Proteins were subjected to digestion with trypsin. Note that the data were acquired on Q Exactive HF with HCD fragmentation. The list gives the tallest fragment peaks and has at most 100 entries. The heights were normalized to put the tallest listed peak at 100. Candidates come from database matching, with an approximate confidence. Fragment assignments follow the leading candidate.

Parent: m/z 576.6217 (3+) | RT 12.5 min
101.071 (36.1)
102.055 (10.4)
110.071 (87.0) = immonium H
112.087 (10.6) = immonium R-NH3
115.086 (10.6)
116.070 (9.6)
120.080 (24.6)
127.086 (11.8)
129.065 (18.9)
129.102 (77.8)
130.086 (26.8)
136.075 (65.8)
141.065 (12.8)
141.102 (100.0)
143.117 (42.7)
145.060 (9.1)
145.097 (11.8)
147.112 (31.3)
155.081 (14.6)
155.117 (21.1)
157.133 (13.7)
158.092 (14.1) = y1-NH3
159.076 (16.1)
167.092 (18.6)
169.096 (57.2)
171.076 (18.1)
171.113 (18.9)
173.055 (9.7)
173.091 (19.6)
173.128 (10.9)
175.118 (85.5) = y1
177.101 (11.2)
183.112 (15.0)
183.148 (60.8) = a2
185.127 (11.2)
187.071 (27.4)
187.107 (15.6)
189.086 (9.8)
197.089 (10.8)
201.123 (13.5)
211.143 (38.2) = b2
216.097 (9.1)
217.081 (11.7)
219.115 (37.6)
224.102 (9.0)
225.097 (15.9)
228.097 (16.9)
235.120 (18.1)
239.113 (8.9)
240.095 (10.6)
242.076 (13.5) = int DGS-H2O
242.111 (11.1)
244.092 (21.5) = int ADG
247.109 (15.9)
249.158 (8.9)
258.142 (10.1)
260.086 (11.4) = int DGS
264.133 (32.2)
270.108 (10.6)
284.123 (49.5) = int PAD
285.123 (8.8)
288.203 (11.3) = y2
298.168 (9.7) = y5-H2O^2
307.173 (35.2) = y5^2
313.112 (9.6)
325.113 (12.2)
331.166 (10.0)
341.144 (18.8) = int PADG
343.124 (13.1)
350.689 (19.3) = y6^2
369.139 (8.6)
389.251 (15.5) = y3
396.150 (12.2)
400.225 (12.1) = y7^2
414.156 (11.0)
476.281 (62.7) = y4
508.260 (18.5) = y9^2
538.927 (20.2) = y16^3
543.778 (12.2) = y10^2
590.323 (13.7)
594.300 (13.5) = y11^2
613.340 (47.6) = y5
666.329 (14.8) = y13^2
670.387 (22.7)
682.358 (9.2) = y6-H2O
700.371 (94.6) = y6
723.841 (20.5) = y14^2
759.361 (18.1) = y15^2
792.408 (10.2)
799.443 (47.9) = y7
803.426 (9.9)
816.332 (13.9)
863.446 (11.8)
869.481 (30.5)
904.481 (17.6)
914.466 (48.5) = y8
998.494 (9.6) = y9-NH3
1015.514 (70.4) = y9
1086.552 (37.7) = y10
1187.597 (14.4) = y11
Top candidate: LPADGSTATDVSHSTIR (99%)
Modifications: none | Monoisotopic mass: 1726.8486 Da | Precursor error: -3.1 ppm | Intensity explained: 46% | Backbone bonds with an ion: 15 of 16 | Precursor neutral mass: 1726.843 Da | Order taken from the database: G5-S6